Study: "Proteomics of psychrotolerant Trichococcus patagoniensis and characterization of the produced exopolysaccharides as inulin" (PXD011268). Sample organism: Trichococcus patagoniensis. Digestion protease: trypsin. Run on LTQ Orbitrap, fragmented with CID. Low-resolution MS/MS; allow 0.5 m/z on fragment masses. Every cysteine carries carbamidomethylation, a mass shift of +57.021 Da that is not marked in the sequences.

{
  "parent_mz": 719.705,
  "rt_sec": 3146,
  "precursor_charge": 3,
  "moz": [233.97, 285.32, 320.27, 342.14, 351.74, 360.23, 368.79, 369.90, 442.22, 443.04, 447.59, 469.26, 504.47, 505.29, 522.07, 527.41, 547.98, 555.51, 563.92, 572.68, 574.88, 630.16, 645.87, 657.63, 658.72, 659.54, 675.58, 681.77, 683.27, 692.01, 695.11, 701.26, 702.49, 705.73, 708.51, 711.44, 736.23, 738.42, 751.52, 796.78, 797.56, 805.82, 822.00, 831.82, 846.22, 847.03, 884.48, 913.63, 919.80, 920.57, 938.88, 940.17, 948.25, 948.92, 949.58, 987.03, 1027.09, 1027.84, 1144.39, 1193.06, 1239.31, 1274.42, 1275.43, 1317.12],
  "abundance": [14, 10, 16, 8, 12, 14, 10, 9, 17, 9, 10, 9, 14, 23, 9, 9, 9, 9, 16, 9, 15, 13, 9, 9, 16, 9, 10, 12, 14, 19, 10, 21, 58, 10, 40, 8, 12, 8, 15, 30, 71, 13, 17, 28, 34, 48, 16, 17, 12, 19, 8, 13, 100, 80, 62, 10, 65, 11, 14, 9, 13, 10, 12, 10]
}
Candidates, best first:
- NFGM[Oxidation]VFQSYALFPHLTIR [99%]
Calculated monoisotopic mass: 2156.0877 Da; Matched intensity: 22%; Bond coverage: 6 of 17; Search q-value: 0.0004; Source protein: Putative spermidine/putrescine transport system ATP-binding protein (C8U37_11316, A0A2T5IIE2); Precursor neutral mass: 2156.093 Da
Fragment annotation:
- 320.27: y5^2+
- 368.79: y6^2+
- 442.22: y7^2+
- 796.78: y13^2+
- 846.22: y14^2+
- 948.25: y16^2+
- 1274.42: b11
- 711.44: b12^2+
- 702.49: b12-H2O^2+